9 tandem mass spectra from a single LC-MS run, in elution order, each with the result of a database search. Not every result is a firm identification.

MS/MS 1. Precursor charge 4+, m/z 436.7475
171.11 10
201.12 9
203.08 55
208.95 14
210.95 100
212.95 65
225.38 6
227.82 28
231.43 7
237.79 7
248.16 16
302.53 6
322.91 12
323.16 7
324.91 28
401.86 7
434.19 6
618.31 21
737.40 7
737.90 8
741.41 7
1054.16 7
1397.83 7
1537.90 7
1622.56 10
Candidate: AVVENIKATAKPASDTK with an M+1 precursor
Match probability: 90%
Fragment matches: 171.11 [b2] | 248.16 [y2] | 618.31 [y6] | 737.40 [y14^2] | 737.90 [y14^2+i]

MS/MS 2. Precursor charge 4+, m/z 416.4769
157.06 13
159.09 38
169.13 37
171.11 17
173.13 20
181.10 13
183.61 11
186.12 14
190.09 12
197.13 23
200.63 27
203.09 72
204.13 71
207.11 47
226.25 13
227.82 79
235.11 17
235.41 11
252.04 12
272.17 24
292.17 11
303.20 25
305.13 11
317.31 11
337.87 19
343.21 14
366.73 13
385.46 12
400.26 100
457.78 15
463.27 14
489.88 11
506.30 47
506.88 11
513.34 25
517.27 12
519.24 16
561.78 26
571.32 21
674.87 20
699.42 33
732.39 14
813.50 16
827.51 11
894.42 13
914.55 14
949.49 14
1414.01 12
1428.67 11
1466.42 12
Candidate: ISNN(deam)DKYKWLPVGK
Match probability: 80%
Close rivals: ISN(deam)NDKYKWLPVGK (confidence 10%)
Fragment matches for the first candidate: 159.09 [immonium W] | 173.13 [a2] | 186.12 [y2-H2O] | 200.63 [y4^2] | 204.13 [y2] | 303.20 [y3] | 400.26 [y4] | 513.34 [y5] | 517.27 [y13^3] | 674.87 [y11^2] | 699.42 [y6] | 827.51 [y7]

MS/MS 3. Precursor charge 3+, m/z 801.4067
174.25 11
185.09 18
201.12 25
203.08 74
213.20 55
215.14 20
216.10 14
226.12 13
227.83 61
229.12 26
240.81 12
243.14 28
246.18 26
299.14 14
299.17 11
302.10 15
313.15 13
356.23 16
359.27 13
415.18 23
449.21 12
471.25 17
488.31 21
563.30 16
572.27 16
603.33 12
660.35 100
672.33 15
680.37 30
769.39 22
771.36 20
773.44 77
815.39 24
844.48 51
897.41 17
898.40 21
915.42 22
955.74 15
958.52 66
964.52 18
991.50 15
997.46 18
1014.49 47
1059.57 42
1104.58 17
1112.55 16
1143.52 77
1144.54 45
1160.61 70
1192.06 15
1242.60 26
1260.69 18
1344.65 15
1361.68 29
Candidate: NKLDNAN(deam)GSVEVTTNALGDEIVK
Match probability: 90%
Close rivals: NKLDN(deam)ANGSVEVTTNALGDEIVK (confidence 10%)
Positional isomers that this scan does not fully resolve.
Fragment matches for the first candidate: 201.12 [int(VT)] | 216.10 [int(TN)] | 226.12 [b2-NH3] | 229.12 [int(LD)] | 243.14 [b2] | 246.18 [y2] | 299.17 [int(NAL)] | 302.10 [int(GDE)] | 356.23 [b3] | 359.27 [y3] | 415.18 [int(LGDE)] | 449.21 [b9-H2O^2] | 471.25 [b4] | 488.31 [y4] | 572.27 [b11^2] | 603.33 [y5] | 660.35 [y6] | 672.33 [b13^2] | 771.36 [b7] | 773.44 [y7] | 815.39 [b16^2] | 844.48 [y8] | 897.41 [b9-H2O] | 898.40 [b9-NH3] | 915.42 [b9] | 958.52 [y9] | 997.46 [b10-NH3] | 1014.49 [b10] | 1059.57 [y10] | 1143.52 [b11] | 1160.61 [y11] | 1242.60 [b12]

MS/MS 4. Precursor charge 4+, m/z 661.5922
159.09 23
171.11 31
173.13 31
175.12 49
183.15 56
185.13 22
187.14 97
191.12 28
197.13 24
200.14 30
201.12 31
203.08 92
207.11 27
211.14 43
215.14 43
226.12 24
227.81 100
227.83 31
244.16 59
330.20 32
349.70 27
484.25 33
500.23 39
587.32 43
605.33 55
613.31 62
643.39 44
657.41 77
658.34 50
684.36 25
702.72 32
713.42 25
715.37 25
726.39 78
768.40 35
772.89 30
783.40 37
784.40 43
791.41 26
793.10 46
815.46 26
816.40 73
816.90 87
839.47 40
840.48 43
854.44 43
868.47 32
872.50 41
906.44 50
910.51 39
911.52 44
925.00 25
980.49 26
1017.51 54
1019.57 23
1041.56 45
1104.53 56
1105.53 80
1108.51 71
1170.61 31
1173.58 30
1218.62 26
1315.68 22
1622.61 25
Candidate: AYQHILLAVDDSPISYAAVEHAEK with an M+3 precursor
Match probability: 90%
Fragment matches: 207.11 [a2] | 484.25 [y4] | 500.23 [b4] | 613.31 [b5] | 726.39 [b6] | 783.40 [y7] | 784.40 [y7+i] | 839.47 [b7] | 840.48 [b7+i] | 854.44 [y8] | 910.51 [b8] | 911.52 [b8+i] | 1017.51 [y9] | 1104.53 [y10] | 1105.53 [y10+i]

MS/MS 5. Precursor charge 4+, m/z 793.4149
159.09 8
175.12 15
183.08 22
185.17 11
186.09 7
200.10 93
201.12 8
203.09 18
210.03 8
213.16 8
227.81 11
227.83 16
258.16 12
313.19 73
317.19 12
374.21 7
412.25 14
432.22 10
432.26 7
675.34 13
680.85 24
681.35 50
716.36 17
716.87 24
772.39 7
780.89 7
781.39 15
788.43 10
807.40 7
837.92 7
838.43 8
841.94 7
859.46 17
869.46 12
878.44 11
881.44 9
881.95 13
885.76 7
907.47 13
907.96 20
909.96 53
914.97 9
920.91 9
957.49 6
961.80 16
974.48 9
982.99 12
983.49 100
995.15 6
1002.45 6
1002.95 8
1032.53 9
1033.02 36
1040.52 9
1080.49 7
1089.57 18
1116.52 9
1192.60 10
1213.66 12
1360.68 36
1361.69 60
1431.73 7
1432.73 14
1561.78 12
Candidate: GPGMERADLLKVN(deam)GEIFIGQGQALNEVASR
Match probability: 55%
Close rivals: another sequence or form (confidence 45%)
Fragment matches: 175.12 [y1] | 432.26 [y4] | 675.34 [y6] | 788.43 [y7] | 859.46 [y8] | 914.97 [b17^2] | 1040.52 [b10] | 1361.69 [b26-NH3^2]

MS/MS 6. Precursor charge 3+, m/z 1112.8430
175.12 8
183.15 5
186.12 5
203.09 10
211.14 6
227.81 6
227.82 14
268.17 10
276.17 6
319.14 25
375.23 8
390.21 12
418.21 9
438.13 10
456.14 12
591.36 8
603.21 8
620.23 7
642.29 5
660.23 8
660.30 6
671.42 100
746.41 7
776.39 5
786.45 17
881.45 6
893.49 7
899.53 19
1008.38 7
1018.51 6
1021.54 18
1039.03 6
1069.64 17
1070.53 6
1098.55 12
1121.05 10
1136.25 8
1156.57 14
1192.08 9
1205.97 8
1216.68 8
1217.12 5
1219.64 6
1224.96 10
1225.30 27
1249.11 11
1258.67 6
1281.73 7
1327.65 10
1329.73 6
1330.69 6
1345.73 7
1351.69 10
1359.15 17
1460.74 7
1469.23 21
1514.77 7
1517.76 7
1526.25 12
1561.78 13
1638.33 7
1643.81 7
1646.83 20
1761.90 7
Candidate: N(deam)GEGNFGYNAATSQYGDMLEM(ox)GILDPAKVTR
Match probability: 45%
Close rivals: NGEGN(deam)FGYNAATSQYGDMLEM(ox)GILDPAKVTR (confidence 20%); another sequence or form (confidence 35%)
Positional isomers that this scan does not fully resolve.
Fragment matches for the first candidate: 175.12 [y1] | 276.17 [y2] | 319.14 [int(GNF)] | 375.23 [y3] | 456.14 [b5-NH3] | 603.21 [b6-NH3] | 620.23 [b6] | 660.23 [b7-NH3] | 671.42 [y6] | 786.45 [y7] | 881.45 [y16^2] | 899.53 [y8] | 1008.38 [b10-NH3] | 1018.51 [y18-NH3^2] | 1069.64 [y10] | 1070.53 [y19^2] | 1121.05 [y20^2] | 1156.57 [y21^2] | 1192.08 [y22^2] | 1216.68 [y11] | 1217.12 [y23-CH4SO^2] | 1249.11 [y23^2] | 1345.73 [y12] | 1359.15 [y25^2] | 1761.90 [y16]

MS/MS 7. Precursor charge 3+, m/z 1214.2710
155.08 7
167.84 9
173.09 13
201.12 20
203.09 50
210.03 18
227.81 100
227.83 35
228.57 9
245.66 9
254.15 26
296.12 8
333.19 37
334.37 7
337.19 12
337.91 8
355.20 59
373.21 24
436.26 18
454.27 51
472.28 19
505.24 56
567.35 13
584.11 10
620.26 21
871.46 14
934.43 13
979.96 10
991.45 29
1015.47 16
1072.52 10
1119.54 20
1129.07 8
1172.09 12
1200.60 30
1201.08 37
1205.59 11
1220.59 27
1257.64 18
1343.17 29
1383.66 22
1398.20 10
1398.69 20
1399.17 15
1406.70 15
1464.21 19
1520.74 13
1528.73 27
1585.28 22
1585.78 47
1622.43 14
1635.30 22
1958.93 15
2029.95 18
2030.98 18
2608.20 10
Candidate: ATVTVIEDQGNLGSLLAGEEIFYTNGSKLN(deam)GDTGR
Match probability: 90%
Fragment matches: 155.08 [b2-H2O] | 173.09 [b2] | 201.12 [int(TV)] | 254.15 [b3-H2O] | 333.19 [y3] | 355.20 [b4-H2O] | 373.21 [b4] | 454.27 [b5-H2O] | 472.28 [b5] | 505.24 [y5] | 567.35 [b6-H2O] | 620.26 [y6] | 979.96 [y18^2] | 1015.47 [y19^2] | 1119.54 [y11] | 1172.09 [y22^2] | 1200.60 [y23^2] | 1220.59 [y12] | 1383.66 [y13] | 1398.20 [y27-NH3^2] | 1398.69 [y27-NH3^2+i] | 1406.70 [y27^2] | 1464.21 [y28^2] | 1528.73 [y29^2] | 1585.28 [y30^2] | 1585.78 [y30^2+i] | 1958.93 [y18] | 2029.95 [y19]

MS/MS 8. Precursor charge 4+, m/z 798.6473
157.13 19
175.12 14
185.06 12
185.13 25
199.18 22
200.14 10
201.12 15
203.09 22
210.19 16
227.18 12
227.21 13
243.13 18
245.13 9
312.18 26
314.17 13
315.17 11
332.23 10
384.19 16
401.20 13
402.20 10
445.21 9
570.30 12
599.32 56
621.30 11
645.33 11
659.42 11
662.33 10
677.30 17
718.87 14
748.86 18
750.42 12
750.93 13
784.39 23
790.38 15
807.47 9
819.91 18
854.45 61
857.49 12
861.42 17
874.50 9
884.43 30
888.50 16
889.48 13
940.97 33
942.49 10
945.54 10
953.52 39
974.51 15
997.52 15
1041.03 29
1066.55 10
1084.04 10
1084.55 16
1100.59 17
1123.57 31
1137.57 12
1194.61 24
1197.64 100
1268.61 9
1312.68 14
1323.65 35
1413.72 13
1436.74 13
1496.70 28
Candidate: IQERPM(ox)AVN(deam)GQVEILPMMYLALSYDHR
Match probability: 55%
Close rivals: IQ(deam)ERPM(ox)AVNGQVEILPMMYLALSYDHR (confidence 15%); another sequence or form (confidence 30%)
Positional isomers that this scan does not fully resolve.
Fragment matches for the first candidate: 175.12 [y1] | 312.18 [y2] | 621.30 [b11^2] | 677.30 [y5] | 748.86 [y12^2] | 790.38 [y6] | 861.42 [y7] | 974.51 [y8] | 1137.57 [y9] | 1268.61 [y10] | 1323.65 [b12-NH3] | 1496.70 [y12]

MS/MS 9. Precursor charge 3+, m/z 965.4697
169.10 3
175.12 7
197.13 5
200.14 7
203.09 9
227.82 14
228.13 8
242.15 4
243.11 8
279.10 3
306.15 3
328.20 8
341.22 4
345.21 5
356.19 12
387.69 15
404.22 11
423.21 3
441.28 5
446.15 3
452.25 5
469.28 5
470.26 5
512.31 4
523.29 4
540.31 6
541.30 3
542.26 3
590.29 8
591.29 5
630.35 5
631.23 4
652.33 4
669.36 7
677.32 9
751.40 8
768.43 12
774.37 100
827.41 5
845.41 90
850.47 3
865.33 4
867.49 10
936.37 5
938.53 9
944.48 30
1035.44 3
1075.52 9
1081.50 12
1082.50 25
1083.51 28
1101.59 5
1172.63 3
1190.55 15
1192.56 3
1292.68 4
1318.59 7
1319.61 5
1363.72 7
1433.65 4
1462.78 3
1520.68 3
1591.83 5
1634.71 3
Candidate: GANILAEVVSYAANSDGADMVAPSGEGATR with an M+1 precursor
Match probability: 90%
Fragment matches: 169.10 [int(AP)] | 175.12 [y1] | 200.14 [int(NI-CO)] | 228.13 [int(NI)] | 243.11 [b3] | 306.15 [int(YAA)] | 328.20 [a4] | 341.22 [int(NIL)] | 356.19 [b4] | 387.69 [y8^2] | 404.22 [y4] | 423.21 [y9^2] | 441.28 [a5] | 452.25 [b5-NH3] | 469.28 [b5] | 523.29 [b6-NH3] | 540.31 [b6] | 590.29 [y6] | 652.33 [b7-NH3] | 669.36 [b7] | 677.32 [y7] | 751.40 [b8-NH3] | 768.43 [b8] | 774.37 [y8] | 827.41 [y9-H2O] | 845.41 [y9] | 850.47 [b9-NH3] | 867.49 [b9] | 944.48 [y10] | 1075.52 [y11] | 1190.55 [y12] | 1520.68 [y16] | 1634.71 [y17]

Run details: The peptides result from digestion with trypsin. These spectra were measured on Orbitrap Exploris 240.